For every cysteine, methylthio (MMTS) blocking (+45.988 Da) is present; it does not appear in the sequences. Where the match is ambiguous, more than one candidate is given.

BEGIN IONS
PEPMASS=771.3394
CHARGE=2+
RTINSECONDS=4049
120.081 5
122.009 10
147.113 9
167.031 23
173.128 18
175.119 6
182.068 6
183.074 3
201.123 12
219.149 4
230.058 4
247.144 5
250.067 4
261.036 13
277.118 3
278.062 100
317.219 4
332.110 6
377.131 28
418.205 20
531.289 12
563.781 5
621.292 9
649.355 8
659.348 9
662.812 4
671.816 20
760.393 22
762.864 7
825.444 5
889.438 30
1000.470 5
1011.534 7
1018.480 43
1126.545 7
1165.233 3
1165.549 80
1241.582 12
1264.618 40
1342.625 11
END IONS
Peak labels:
175.12 y1 +R
418.21 y4 +GGE
531.29 y5 +I
659.35 y6 +Q
760.39 y7 +T
889.44 y8 +E
1018.48 y9 +E
1165.55 y10 +F
1264.62 y11 +V
278.06 b2 +CQ
377.13 b3 +V
1000.47 y9-H2O
261.04 b2-NH3
122.01 a1
250.07 a2
219.15 internal-VF-CO
247.14 internal-VF
277.12 internal-FE
120.08 F immonium
Putative IDs:
1) CQVFEETQIGGER [99%]
Mods: only the fixed ones
Chemical formula: C63H100N18O23S2
Calculated monoisotopic mass: 1540.6650 Da
Matched intensity: 70%
Backbone bonds with an ion: 9 of 12
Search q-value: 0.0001
Measured neutral mass: 1540.664 Da
Order not shown by the fragments: C1-Q2, G10-E12

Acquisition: The sample material stems from Rattus norvegicus. The study asks how a spontaneous nonsense mutation in the Tuft1 gene, found in the BXH6 recombinant inbred rat strain, affects glucose and lipid metabolism. Liver proteomes of four wild-type and four Tuft1 mutant BXH6 rats were compared by label-free DDA proteomics. The sample: strain: BXH6 recombinant inbred; material: liver; genotype: Tuft1 nonsense mutant. The proteins were cleaved with trypsin. Instrument = Orbitrap Exploris 480; fragmentation = HCD.